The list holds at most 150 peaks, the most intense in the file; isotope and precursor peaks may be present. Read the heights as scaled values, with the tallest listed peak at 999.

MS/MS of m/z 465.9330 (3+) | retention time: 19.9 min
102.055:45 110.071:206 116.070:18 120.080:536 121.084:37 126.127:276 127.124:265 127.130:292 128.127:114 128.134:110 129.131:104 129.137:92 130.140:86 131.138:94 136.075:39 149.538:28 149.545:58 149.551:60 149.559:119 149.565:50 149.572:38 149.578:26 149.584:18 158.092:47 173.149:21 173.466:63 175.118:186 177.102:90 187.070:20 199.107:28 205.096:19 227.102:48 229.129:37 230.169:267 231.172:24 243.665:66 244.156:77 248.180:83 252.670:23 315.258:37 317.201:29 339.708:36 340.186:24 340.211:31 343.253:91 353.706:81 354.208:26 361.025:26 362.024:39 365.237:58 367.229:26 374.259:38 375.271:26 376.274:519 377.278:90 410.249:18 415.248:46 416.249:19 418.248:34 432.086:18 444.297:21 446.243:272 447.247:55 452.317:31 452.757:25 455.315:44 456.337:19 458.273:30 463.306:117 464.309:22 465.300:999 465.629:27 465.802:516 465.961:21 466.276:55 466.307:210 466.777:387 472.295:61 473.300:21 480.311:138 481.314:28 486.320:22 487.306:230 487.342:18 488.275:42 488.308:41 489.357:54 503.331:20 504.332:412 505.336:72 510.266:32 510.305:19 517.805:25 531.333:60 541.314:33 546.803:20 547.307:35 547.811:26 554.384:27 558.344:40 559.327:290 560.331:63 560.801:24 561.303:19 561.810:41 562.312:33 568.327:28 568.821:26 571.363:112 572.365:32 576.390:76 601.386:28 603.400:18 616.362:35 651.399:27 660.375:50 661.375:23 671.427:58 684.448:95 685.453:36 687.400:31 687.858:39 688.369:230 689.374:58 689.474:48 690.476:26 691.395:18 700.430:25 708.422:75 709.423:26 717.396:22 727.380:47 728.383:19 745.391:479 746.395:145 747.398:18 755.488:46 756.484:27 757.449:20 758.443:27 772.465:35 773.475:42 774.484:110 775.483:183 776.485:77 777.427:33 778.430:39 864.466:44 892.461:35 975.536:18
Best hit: (tmt)-SELEGFQK(tmt)
Confidence: firm, 99%
Competing matches: none in contention
Modified residues: a TMT 6/10/11-plex tag on the N-terminus and a TMT 6/10/11-plex tag on K8
Molecular formula: C57[13C]8H104N12[15N]2O19
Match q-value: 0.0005
Protein match: Ornithine cyclodeaminase-like protein (CTHT_0042530, G0SAJ7)
Position in protein: 21-28
Identified fragments:
E immonium: 102.055
F immonium: 120.080
F immonium+i: 121.084
reporter ion: 126.127
reporter ion: 127.124
reporter ion: 127.130
reporter ion: 128.127
reporter ion: 128.134
reporter ion: 129.131
reporter ion: 129.137
reporter ion: 130.140
reporter ion: 131.138
internal GF-CO: 177.102
internal EG: 187.070
internal GF: 205.096
whole tag: 230.169
whole tag+i: 231.172
y2-NH3^2: 244.156
y2^2: 252.670
b1: 317.201
y1: 376.274
y1+i: 377.278
a2: 418.248
b2: 446.243
b2+i: 447.247
y2-H2O: 486.320
y2-NH3: 487.306
y2-NH3+i: 488.308
y2: 504.332
y2+i: 505.336
a3: 531.333
b3-H2O: 541.314
b3: 559.327
b3+i: 560.331
y3: 651.399
a4: 660.375
a4+i: 661.375
b4: 688.369
b4+i: 689.374
y4-NH3: 691.395
y4: 708.422
y4+i: 709.423
a5: 717.396
b5-H2O: 727.380
b5-H2O+i: 728.383
b5: 745.391
b5+i: 746.395
b5+2i: 747.398
a6: 864.466
b6: 892.461

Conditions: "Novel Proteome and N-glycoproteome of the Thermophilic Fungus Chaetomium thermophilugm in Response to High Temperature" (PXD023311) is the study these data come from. Species sampled: Thermochaetoides thermophila. Sample details: strain: CGMCC 3.17990; material: mycelium; medium: CCM medium; time: 3 days growth; temperature: 30, 50 and 55 °C mixed in one TMT set; fraction: 14. Proteins were proteolysed with trypsin. Recorded with HCD fragmentation (instrument: Q Exactive Plus).